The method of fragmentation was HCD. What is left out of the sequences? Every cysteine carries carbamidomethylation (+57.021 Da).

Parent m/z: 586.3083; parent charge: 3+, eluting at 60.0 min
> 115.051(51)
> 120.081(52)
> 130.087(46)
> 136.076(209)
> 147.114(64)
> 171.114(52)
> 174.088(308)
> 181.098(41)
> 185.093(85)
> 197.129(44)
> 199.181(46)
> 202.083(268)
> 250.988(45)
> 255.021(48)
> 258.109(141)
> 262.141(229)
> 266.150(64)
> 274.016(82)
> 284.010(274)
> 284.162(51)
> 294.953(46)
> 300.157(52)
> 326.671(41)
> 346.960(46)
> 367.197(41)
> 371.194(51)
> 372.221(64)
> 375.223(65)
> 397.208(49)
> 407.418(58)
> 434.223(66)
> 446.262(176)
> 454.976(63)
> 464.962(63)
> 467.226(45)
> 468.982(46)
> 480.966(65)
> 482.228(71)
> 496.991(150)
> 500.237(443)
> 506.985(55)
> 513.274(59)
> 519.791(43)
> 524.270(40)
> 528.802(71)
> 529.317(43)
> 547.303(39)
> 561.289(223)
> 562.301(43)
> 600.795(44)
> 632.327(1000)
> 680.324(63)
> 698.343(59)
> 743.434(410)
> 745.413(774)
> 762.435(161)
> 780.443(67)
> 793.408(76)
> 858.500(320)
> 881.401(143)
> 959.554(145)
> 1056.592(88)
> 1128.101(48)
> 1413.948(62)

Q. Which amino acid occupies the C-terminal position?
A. K, lysine.

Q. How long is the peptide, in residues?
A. The peptide has 17 residues.

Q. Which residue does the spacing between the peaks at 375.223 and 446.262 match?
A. The gap amounts to 71.039; the matching residue is alanine (A) at residue mass 71.037.

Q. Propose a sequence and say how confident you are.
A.
#1 NSPSVTDPTLIADALDK | 0.99

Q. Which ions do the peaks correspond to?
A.
y(1)-NH3: 130.087
y(1): 147.114
a(2): 174.088
internal SP: 185.093
b(2): 202.083
internal ADA: 258.109
y(2): 262.141
internal PSV-H2O: 266.150
internal PSV: 284.162
internal IAD: 300.157
internal SPSV: 371.194
y(3): 375.223
y(4): 446.262
b(5)-H2O: 467.226
internal PSVTD: 500.237
y(10)-H2O++: 519.791
y(10)++: 528.802
y(5): 561.289
y(6): 632.327
y(7): 745.413
y(8): 858.500
b(9)-H2O: 881.401
y(9): 959.554
y(10): 1056.592

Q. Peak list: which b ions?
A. b2.

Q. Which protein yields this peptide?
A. Platelet-derived growth factor D (PDGFD, Q9GZP0), residues 196 to 212.